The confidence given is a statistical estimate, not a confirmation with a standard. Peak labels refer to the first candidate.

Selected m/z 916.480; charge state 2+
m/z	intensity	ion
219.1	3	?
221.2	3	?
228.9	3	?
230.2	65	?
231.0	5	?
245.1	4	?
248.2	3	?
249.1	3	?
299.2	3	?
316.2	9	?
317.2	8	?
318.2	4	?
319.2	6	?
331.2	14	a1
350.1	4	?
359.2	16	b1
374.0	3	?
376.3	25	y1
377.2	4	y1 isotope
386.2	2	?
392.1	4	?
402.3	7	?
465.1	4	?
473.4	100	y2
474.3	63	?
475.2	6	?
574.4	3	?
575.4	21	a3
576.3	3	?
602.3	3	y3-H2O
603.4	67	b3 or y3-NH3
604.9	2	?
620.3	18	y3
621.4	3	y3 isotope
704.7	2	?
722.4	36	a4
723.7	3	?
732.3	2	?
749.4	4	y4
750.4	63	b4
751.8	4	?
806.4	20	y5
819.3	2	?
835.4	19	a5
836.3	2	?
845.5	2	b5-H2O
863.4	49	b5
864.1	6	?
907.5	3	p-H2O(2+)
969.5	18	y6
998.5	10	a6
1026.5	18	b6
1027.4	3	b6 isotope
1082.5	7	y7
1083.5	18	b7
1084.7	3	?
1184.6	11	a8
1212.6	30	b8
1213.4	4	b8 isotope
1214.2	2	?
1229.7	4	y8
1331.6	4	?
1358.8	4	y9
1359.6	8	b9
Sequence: [TMT6plex]-EDEFLYGEFPK[TMT6plex]
Certainty: 0.99
Explained intensity: 71%; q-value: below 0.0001; From protein: Lactase/phlorizin hydrolase (Lct, F8VPT3); Position in protein: 1373-1383; Organism: Mus musculus

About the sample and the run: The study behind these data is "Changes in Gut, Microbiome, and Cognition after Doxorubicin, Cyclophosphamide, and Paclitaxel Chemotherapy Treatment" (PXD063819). In terms of species, the sample is from Mus musculus. Digest: trypsin. The mass spectrometer was Orbitrap Eclipse. Low-resolution MS/MS; allow 0.5 m/z on fragment masses.